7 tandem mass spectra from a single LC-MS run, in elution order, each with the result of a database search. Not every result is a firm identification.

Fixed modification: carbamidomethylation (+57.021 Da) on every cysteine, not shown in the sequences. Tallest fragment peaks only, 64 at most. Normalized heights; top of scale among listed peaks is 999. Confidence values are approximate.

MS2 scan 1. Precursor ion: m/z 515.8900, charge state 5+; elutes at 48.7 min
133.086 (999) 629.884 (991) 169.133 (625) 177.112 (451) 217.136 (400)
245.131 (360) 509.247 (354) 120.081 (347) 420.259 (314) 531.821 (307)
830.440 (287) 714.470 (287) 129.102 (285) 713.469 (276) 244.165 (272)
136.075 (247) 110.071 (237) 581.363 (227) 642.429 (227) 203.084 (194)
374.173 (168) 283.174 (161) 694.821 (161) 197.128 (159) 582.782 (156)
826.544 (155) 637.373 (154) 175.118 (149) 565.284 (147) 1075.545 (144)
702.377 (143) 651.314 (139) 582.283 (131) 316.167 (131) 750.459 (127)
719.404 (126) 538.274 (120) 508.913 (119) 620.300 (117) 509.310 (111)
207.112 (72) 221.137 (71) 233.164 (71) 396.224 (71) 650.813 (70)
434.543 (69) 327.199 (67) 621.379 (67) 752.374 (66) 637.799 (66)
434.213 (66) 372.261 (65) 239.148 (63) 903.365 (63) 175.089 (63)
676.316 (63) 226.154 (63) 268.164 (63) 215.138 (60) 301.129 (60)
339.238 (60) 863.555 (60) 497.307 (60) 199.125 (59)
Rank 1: LMEPLKYAEQ[+0.9840]LPVAQIIHQKPK
Confidence in the match: likely
Runners-up: LMEPLKYAEQLPVAQIIHQKPK picked at isotope +1 [unlikely]
Precursor neutral mass: 2574.414 Da
Fragment ions under the best match:
m/z 110.071: imm H
m/z 129.102: y_1-H2O
m/z 136.075: imm Y
m/z 217.136: a_2
m/z 226.154: y_2-H2O
m/z 244.165: y_2
m/z 245.131: b_2
m/z 268.164: internal-PVA
m/z 339.238: internal-PLK
m/z 372.261: y_3
m/z 374.173: b_3
m/z 396.224: internal-PVAQ
m/z 420.259: y_11(3+)
m/z 509.310: internal-PVAQI
m/z 531.821: y_9(2+)
m/z 538.274: b_9(2+)
m/z 581.363: y_10(2+)
m/z 621.379: y_11-NH3(2+)
m/z 629.884: y_11(2+)
m/z 637.373: y_5
m/z 702.377: internal-PLKYAE
m/z 750.459: y_6
m/z 863.555: y_7
m/z 1075.545: b_9

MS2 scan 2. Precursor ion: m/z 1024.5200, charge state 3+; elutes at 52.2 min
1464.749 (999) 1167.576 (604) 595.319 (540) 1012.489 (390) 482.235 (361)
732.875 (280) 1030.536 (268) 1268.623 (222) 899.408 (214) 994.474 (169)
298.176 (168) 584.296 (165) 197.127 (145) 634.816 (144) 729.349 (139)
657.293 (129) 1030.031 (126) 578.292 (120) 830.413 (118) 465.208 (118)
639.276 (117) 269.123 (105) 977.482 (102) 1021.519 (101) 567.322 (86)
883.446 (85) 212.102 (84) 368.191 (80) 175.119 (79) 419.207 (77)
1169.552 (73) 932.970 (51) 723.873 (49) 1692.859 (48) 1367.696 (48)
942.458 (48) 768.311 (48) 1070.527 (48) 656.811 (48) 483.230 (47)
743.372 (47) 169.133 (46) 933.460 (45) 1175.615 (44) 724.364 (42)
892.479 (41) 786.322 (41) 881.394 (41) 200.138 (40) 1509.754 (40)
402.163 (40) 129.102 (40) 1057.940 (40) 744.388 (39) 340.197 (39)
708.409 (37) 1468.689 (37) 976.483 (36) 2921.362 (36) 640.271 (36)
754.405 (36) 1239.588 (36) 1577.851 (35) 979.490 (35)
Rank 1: EEGGGQVELIPNGVNIPVTPQNVYEYVR picked at isotope +1
Confidence in the match: likely
Runners-up: EEGGGQVELIPNGVN[+0.9840]IPVTPQNVYEYVR [unlikely]; EEGGGQVELIPN[+0.9840]GVNIPVTPQNVYEYVR [unlikely]
Precursor neutral mass: 3070.538 Da (M+1 peak)
Fragment ions under the best match:
m/z 169.133: internal-PV-CO
m/z 175.119: y_1
m/z 197.127: internal-PV
m/z 212.102: internal-PN
m/z 269.123: internal-PNG
m/z 298.176: internal-PVT
m/z 368.191: internal-PNGV
m/z 482.235: internal-PNGVN
m/z 584.296: y_9(2+)
m/z 595.319: internal-PNGVNI
m/z 634.816: y_10(2+)
m/z 639.276: b_7-H2O
m/z 657.293: b_7
m/z 723.873: y_12-H2O(2+)
m/z 724.364: y_12-NH3(2+)
m/z 729.349: y_5
m/z 732.875: y_12(2+)
m/z 768.311: b_8-H2O
m/z 786.322: b_8
m/z 881.394: b_9-H2O
m/z 899.408: b_9
m/z 942.458: y_7
m/z 994.474: b_10-H2O
m/z 1012.489: b_10
m/z 1021.519: y_18-NH3(2+)
m/z 1030.031: y_18(2+)
m/z 1030.536: y_18(2+) 13C
m/z 1070.527: y_8
m/z 1167.576: y_9
m/z 1268.623: y_10
m/z 1367.696: y_11
m/z 1464.749: y_12
m/z 1577.851: y_13

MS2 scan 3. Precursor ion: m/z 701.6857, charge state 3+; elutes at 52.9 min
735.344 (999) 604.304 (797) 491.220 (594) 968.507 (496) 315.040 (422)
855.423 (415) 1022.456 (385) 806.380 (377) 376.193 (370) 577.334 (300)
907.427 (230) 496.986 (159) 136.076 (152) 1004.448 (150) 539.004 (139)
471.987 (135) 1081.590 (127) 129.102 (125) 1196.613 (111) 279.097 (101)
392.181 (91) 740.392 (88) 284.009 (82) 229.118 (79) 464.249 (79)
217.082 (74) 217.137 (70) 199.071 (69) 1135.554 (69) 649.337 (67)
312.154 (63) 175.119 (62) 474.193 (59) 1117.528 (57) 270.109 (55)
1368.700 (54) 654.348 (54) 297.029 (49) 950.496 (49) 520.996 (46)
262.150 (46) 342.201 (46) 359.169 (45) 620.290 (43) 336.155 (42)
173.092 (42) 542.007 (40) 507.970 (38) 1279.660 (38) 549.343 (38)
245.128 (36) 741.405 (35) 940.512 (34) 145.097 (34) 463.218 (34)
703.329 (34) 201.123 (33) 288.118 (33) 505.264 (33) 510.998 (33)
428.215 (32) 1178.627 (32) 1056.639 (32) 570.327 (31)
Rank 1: KTYAIYDLLDTAMIN[+0.9840]NSR
Confidence in the match: confident
Formula: C92H147N23O31S | Theoretical neutral mass: 2102.0354 Da | Precursor neutral mass: 2102.035 Da | Residues whose order the peaks leave open: K1-A4
Fragment ions:
m/z 136.076: imm Y
m/z 145.097: internal-TA-CO
m/z 173.092: internal-TA
m/z 175.119: y_1
m/z 199.071: internal-DT-H2O
m/z 201.123: internal-DL-CO
m/z 217.082: internal-DT
m/z 229.118: internal-DL
m/z 262.150: y_2
m/z 270.109: internal-DTA-H2O
m/z 279.097: internal-YD
m/z 288.118: internal-DTA
m/z 336.155: internal-TYA
m/z 342.201: internal-DLL
m/z 359.169: y_3-NH3
m/z 376.193: y_3
m/z 392.181: internal-IYD
m/z 428.215: b_7(2+)
m/z 463.218: internal-AIYD
m/z 464.249: b_4
m/z 474.193: y_4-NH3
m/z 491.220: y_4
m/z 505.264: internal-IYDL
m/z 549.343: a_5
m/z 577.334: b_5
m/z 604.304: y_5
m/z 649.337: b_11(2+)
m/z 735.344: y_6
m/z 740.392: b_6
m/z 806.380: y_7
m/z 855.423: b_7
m/z 907.427: y_8
m/z 940.512: a_8
m/z 950.496: b_8-H2O
m/z 968.507: b_8
m/z 1004.448: y_9-H2O
m/z 1022.456: y_9
m/z 1081.590: b_9
m/z 1117.528: y_10-H2O
m/z 1196.613: b_10
m/z 1279.660: b_11-H2O
m/z 1368.700: b_12

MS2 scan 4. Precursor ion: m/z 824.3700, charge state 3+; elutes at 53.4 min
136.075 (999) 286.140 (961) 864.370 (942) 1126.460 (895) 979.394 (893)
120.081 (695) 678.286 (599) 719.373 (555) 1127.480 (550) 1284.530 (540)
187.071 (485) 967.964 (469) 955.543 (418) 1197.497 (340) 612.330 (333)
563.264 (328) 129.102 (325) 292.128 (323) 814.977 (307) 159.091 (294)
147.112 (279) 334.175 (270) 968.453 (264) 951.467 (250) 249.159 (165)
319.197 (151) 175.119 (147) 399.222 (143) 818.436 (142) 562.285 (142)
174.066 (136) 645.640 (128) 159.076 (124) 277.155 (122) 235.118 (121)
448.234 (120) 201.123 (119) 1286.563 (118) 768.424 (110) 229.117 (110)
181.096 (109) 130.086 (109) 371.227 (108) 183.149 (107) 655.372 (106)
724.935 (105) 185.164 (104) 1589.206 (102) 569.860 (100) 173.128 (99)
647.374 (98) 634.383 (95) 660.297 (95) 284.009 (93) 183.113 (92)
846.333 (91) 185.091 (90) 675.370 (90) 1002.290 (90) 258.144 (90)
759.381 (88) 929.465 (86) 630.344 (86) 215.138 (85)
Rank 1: GEVLYLGYYQ[+0.9840]SAFDWDDETAK
Confidence in the match: likely
Runners-up: GEVLYLGYYQSAFDWDDETAK picked at isotope +1 [unlikely]
Precursor neutral mass: 2470.088 Da
Fragment ions under the best match:
m/z 120.081: imm F
m/z 129.102: y_1-H2O
m/z 130.086: y_1-NH3
m/z 136.075: imm Y
m/z 147.112: y_1
m/z 159.076: a_2
m/z 159.091: imm W
m/z 187.071: b_2
m/z 201.123: y_2-NH3
m/z 229.117: internal-EV
m/z 249.159: internal-LY-CO
m/z 258.144: a_3
m/z 277.155: internal-LY
m/z 286.140: b_3
m/z 319.197: y_3
m/z 334.175: internal-YLG
m/z 371.227: a_4
m/z 399.222: b_4
m/z 448.234: y_4
m/z 562.285: b_5
m/z 563.264: y_5
m/z 647.374: a_6
m/z 675.370: b_6
m/z 678.286: y_6
m/z 864.370: y_7
m/z 979.394: y_8
m/z 1126.460: y_9
m/z 1197.497: y_10
m/z 1284.530: y_11

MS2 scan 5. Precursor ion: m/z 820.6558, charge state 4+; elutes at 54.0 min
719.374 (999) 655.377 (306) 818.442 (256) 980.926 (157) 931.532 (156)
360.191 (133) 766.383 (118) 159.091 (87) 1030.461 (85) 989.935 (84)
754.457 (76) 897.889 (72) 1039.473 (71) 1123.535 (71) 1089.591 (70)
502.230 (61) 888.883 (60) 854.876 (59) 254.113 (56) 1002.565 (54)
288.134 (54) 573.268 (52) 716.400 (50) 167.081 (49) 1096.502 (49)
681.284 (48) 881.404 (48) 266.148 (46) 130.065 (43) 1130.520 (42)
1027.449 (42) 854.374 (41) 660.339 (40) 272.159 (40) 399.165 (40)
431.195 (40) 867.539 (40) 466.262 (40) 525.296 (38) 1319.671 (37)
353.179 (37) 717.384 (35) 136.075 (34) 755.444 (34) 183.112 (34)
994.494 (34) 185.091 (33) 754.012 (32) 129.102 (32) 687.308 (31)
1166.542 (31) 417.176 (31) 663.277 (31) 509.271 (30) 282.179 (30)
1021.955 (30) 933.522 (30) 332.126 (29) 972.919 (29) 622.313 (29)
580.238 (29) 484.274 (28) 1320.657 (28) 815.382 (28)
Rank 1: WTEYTPDPNHGFYVSPSVLSALVPSM[+15.9949]VAAK
Confidence in the match: probable
Formula: C151H223N35O45S | Theoretical neutral mass: 3278.5958 Da | Precursor neutral mass: 3278.594 Da | Residues whose order the peaks leave open: W1-T2, P6-V14, P16-S17, P24-K30
Fragment ions:
m/z 129.102: y_1-H2O
m/z 136.075: imm Y
m/z 159.091: imm W
m/z 167.081: internal-SP-H2O
m/z 185.091: internal-SP
m/z 272.159: y_3-NH3
m/z 288.134: b_2
m/z 332.126: internal-PSM[+15.9949]
m/z 360.191: y_7(2+)
m/z 399.165: b_3-H2O
m/z 417.176: b_3
m/z 431.195: internal-VPSM[+15.9949]
m/z 466.262: y_9(2+)
m/z 484.274: internal-PSVLS
m/z 502.230: internal-PSM[+15.9949]VA
m/z 573.268: internal-PSM[+15.9949]VAA
m/z 580.238: b_4
m/z 655.377: y_7-CH4SO
m/z 663.277: b_5-H2O
m/z 681.284: b_5
m/z 719.374: y_7
m/z 818.442: y_8
m/z 854.374: b_14(2+)
m/z 854.876: b_14(2+) 13C
m/z 888.883: b_15-H2O(2+)
m/z 897.889: b_15(2+)
m/z 931.532: y_9
m/z 980.926: b_17-H2O(2+)
m/z 989.935: b_17(2+)
m/z 1002.565: y_10
m/z 1030.461: b_18-H2O(2+)
m/z 1039.473: b_18(2+)
m/z 1089.591: y_11
m/z 1130.520: b_20-H2O(2+)

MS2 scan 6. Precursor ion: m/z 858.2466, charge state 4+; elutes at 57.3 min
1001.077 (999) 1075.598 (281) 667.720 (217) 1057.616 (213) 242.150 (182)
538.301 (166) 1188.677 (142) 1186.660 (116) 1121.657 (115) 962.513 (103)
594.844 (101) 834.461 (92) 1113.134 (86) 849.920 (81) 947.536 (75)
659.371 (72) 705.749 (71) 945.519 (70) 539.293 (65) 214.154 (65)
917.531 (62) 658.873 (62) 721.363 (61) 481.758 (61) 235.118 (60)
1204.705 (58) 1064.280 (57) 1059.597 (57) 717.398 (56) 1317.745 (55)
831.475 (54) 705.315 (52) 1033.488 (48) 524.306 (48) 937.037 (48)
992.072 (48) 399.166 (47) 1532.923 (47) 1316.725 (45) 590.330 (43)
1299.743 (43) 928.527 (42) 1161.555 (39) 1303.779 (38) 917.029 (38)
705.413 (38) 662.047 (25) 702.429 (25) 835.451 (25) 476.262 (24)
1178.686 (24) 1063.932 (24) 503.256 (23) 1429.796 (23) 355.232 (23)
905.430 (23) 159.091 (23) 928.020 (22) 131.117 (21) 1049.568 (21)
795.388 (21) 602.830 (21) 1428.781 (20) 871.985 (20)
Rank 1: LQPHLLEMLIQLPANSVTKVSIQFERALLK
Confidence in the match: probable
Formula: C157H265N41O42S | Theoretical neutral mass: 3428.9582 Da | Precursor neutral mass: 3428.957 Da | Residues whose order the peaks leave open: L1-Q2, P3-H4, P13-A14, N15-V17, T18-K19, S21-K30
Fragment ions:
m/z 214.154: a_2
m/z 235.118: internal-PH
m/z 242.150: b_2
m/z 355.232: internal-LIQ
m/z 476.262: b_4
m/z 481.758: b_8(2+)
m/z 538.301: b_9(2+)
m/z 590.330: internal-PHLLE
m/z 594.844: b_10(2+)
m/z 658.873: b_11(2+)
m/z 659.371: b_11(2+) 13C
m/z 667.720: y_18(3+)
m/z 702.429: b_6
m/z 705.413: y_19(3+)
m/z 705.749: y_19(3+) 13C
m/z 831.475: b_7
m/z 917.029: y_16(2+)
m/z 917.531: y_16(2+) 13C
m/z 962.513: b_8
m/z 992.072: y_18-H2O(2+)
m/z 1001.077: y_18(2+)
m/z 1057.616: y_19(2+)
m/z 1075.598: b_9
m/z 1113.134: y_20-NH3(2+)
m/z 1121.657: y_20(2+)
m/z 1188.677: b_10
m/z 1204.705: y_10
m/z 1303.779: y_11
m/z 1316.725: b_11
m/z 1532.923: y_13

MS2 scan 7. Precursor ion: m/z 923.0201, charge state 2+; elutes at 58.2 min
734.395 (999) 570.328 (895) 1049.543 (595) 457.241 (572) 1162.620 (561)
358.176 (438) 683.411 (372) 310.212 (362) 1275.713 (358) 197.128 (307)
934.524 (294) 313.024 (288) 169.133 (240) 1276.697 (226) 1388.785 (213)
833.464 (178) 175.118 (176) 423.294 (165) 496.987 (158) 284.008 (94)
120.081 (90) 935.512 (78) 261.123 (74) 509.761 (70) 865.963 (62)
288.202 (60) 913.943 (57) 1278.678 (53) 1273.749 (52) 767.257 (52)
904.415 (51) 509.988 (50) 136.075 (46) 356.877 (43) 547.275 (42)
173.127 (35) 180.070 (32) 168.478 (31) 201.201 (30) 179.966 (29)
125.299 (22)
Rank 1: [+42.0106]-AFPVLLLDTVPWYLR
Confidence in the match: confident
Formula: C92H137N19O21 | Theoretical neutral mass: 1844.0236 Da | Precursor neutral mass: 1844.026 Da | Residues whose order the peaks leave open: A1-F2, P11-Y13
Fragment ions:
m/z 120.081: imm F
m/z 136.075: imm Y
m/z 169.133: internal-PV-CO
m/z 175.118: y_1
m/z 197.128: internal-PV
m/z 261.123: b_2
m/z 288.202: y_2
m/z 310.212: internal-PVL
m/z 358.176: b_3
m/z 423.294: internal-PVLL
m/z 457.241: b_4
m/z 570.328: b_5
m/z 683.411: b_6
m/z 734.395: y_5
m/z 833.464: y_6
m/z 934.524: y_7
m/z 1049.543: y_8
m/z 1162.620: y_9
m/z 1275.713: y_10
m/z 1388.785: y_11

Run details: The sample analysed here came from Homo sapiens. Enzyme used for proteolysis: trypsin. The technique used to fragment the peptides was HCD.